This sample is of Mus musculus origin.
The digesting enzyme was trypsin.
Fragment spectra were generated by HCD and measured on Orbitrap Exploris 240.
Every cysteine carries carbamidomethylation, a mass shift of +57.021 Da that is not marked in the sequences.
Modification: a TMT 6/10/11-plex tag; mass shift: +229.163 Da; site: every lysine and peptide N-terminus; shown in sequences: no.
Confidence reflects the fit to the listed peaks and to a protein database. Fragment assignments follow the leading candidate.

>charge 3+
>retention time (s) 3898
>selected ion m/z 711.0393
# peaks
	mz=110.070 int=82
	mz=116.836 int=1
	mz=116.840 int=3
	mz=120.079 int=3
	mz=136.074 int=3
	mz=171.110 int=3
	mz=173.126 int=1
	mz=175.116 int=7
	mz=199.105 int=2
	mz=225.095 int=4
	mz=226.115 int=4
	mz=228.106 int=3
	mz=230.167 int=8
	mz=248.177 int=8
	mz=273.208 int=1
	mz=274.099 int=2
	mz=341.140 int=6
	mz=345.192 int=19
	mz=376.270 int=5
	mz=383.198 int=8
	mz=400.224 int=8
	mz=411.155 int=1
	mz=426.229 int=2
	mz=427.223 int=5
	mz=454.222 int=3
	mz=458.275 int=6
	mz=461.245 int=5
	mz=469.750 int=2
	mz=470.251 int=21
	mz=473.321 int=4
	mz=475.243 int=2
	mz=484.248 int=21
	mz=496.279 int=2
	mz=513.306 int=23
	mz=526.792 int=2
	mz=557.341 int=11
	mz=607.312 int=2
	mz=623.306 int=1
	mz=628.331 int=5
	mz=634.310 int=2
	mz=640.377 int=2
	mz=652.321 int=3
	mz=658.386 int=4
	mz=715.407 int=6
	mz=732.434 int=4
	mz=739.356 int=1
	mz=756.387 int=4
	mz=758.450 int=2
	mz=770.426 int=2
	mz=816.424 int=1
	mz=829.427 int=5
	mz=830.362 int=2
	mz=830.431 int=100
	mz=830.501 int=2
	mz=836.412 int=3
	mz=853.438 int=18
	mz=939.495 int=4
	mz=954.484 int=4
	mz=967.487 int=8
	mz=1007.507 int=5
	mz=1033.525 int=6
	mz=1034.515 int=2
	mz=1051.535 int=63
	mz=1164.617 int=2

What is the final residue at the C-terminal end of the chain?
Arginine, R.

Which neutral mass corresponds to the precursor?
Applying (m/z − 1.00728) × 3 yields 2130.096 Da.

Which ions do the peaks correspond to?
{"175.116": "y1", "400.224": "y3", "513.306": "y4", "628.331": "y5", "756.387": "y6", "853.438": "y7", "427.223": "y7++", "954.484": "y8", "1051.535": "y9", "1164.617": "y10", "345.192": "b1", "458.275": "b2", "557.341": "b3", "658.386": "b4", "715.407": "b5", "830.431": "b6", "967.487": "b7", "484.248": "b7++", "383.198": "y3-NH3", "496.279": "y4-NH3", "739.356": "y6-NH3", "836.412": "y7-NH3", "1033.525": "y9-H2O", "1034.515": "y9-NH3", "640.377": "b4-H2O", "475.243": "b7-H2O++", "939.495": "a7", "171.110": "internal-PT-CO", "199.105": "internal-PT", "226.115": "internal-PQ", "274.099": "internal-TGD", "341.140": "internal-PQD", "411.155": "internal-TGDH", "454.222": "internal-PQDL", "652.321": "internal-PTPQDL", "110.070": "imm H", "230.167": "tag ion"}

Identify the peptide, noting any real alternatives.
N(deam)LVTGDHIPTPQDLPQR (near certain)

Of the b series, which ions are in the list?
b1, b2, b3, b4, b5, b6 and b7.

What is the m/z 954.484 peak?
The ion observed at m/z 954.484 is y8. It represents the last 8 residues (TPQDLPQR), charge 1+.

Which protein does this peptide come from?
Alpha-endosulfine (Ensa, P60840), residues 90 to 106.

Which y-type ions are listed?
y1, y3, y4, y5, y6, y7, y8, y9 and y10.